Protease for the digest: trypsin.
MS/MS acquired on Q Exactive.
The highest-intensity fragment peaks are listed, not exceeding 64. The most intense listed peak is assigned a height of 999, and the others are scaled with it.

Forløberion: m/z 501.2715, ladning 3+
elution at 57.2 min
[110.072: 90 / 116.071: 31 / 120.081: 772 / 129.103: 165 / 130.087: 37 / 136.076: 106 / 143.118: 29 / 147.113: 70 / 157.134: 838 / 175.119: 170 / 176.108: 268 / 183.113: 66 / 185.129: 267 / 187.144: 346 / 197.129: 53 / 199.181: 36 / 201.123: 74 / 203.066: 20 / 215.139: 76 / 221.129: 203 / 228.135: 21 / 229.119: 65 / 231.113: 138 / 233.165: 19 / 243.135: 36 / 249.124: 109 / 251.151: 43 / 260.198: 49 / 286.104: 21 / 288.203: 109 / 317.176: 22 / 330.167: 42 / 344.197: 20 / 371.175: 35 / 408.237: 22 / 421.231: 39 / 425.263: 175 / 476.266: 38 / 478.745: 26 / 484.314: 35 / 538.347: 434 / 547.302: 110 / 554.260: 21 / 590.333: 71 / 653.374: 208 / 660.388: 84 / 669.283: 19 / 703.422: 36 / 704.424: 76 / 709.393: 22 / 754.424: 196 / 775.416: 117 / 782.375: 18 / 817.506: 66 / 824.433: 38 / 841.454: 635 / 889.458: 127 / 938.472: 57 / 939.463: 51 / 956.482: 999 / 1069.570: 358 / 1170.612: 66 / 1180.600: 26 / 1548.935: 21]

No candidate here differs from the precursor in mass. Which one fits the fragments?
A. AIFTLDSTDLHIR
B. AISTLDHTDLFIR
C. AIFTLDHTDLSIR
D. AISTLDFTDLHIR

AIFTLDSTDLHIR, candidate A.

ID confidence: 0.99
Interpreted peaks: 175.119 is y1 | 288.203 is y2 | 425.263 is y3 | 538.347 is y4 | 653.374 is y5 | 754.424 is y6 | 841.454 is y7 | 421.231 is y7^2 | 956.482 is y8 | 478.745 is y8^2 | 1069.570 is y9 | 1170.612 is y10 | 185.129 is b2 | 408.237 is y3-17 | 824.433 is y7-17 | 938.472 is y8-18 | 939.463 is y8-17 | 157.134 is a2 | 187.144 is int. TL-28 | 197.129 is int. TL-18 | 201.123 is int. LD-28 | 203.066 is int. DS | 215.139 is int. TL | 221.129 is int. FT-28 | 229.119 is int. LD | 231.113 is int. FT-18 | 249.124 is int. FT | 251.151 is int. LH | 330.167 is int. TLD | 110.072 is immonium H | 120.081 is immonium F